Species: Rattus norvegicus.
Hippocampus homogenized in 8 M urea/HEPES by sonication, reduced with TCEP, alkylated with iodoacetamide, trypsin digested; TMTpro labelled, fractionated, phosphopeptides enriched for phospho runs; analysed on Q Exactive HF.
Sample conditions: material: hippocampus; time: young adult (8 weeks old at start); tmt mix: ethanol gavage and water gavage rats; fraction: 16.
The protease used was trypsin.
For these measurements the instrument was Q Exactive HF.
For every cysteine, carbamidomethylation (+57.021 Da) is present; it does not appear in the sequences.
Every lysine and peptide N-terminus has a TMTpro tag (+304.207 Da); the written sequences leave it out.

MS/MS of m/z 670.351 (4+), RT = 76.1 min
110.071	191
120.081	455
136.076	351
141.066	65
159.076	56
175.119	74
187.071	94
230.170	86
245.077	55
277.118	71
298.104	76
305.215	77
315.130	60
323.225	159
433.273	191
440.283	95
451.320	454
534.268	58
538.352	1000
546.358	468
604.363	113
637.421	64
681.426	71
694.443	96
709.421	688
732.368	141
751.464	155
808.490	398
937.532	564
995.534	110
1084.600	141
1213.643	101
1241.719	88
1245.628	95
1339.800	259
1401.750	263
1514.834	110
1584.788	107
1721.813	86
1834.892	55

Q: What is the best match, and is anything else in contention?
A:
#1 QLYVEFEGEQGVDEGGVSK	99%

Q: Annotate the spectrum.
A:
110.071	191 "?"
120.081	455 "F immonium"
136.076	351 "Y immonium"
141.066	65 "?"
159.076	56 "internal EG-28"
175.119	74 "?"
187.071	94 "internal EG"
230.170	86 "?"
245.077	55 "internal DE"
277.118	71 "internal EF"
298.104	76 "?"
305.215	77 "tag ion"
315.130	60 "internal GEQ"
323.225	159 "?"
433.273	191 "b1"
440.283	95 "?"
451.320	454 "y1"
534.268	58 "?"
538.352	1000 "y2"
546.358	468 "b2"
604.363	113 "?"
637.421	64 "y3"
681.426	71 "a3"
694.443	96 "y4"
709.421	688 "b3"
732.368	141 "?"
751.464	155 "y5"
808.490	398 "b4"
937.532	564 "b5"
995.534	110 "y7"
1084.600	141 "b6"
1213.643	101 "b7"
1241.719	88 "?"
1245.628	95 "?"
1339.800	259 "?"
1401.750	263 "?"
1514.834	110 "?"
1584.788	107 "b11"
1721.813	86 "?"
1834.892	55 "?"

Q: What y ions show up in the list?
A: y1, y2, y3, y4, y5 and y7.

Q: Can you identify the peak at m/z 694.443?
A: m/z 694.443 is labelled y4, which refers to the last 4 residues (GVSK), charge 1+.